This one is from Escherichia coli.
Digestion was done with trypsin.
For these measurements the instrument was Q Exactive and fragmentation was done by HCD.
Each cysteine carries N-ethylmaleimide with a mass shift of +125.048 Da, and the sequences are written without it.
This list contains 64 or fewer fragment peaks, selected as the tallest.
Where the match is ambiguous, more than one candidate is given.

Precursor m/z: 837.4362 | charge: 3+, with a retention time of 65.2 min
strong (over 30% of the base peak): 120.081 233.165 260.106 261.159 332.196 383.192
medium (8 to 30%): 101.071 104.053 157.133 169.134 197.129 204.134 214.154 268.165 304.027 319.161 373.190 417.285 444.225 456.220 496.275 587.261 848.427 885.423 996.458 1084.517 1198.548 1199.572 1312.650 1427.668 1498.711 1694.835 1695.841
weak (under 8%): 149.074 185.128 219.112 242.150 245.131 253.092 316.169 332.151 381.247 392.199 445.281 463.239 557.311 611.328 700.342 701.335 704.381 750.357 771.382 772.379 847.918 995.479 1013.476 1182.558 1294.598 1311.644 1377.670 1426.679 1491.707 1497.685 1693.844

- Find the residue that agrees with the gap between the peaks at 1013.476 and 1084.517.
  A gap of 71.041 fits alanine (A), residue mass 71.037.

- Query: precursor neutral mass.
  Multiplying (m/z − 1.00728) by 3 gives a neutral mass of 2509.287 Da.

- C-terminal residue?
  K, that is, lysine.

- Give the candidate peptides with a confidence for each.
  #1 LFAIMQLPVADINAQNAIMHDGK: 0.99

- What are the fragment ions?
  204.134 y2 +GK, 319.161 y3 +D, 456.220 y4 +H, 587.261 y5 +M, 700.342 y6 +I, 771.382 y7 +A, 885.423 y8 +N, 1013.476 y9 +Q, 1084.517 y10 +A, 1198.548 y11 +N, 1311.644 y12 +I, 1426.679 y13 +D, 1693.844 y16 +PVA, 261.159 b2 +LF, 332.196 b3 +A, 445.281 b4 +I, 704.381 b6 +MQ, 995.479 y9-H2O, 996.458 y9-NH3, 233.165 a2, 417.285 a4, 157.133 internal-AI-CO, 169.134 internal-PV-CO, 185.128 internal-AI, 197.129 internal-PV, 214.154 internal-QL-CO, 219.112 internal-FA, 242.150 internal-QL, 245.131 internal-IM, 253.092 internal-HD, 260.106 internal-MQ, 268.165 internal-PVA, 316.169 internal-AIM, 373.190 internal-IMQ, 381.247 internal-LPVA, 383.192 internal-PVAD, 444.225 internal-AIMQ, 463.239 internal-FAIM, 496.275 internal-PVADI, 101.071 imm(Q), 104.053 imm(M), 120.081 imm(F)

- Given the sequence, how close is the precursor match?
  From the calculated m/z, 837.4347, an error of +1.8 ppm follows.

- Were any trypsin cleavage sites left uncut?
  Missed sites: 0.

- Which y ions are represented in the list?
  y2, y3, y4, y5, y6, y7, y8, y9, y10, y11, y12, y13 and y16.

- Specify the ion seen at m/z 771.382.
  m/z: 771.382 | Ion: y7 | Description: the last 7 residues (AIMHDGK), charge 1+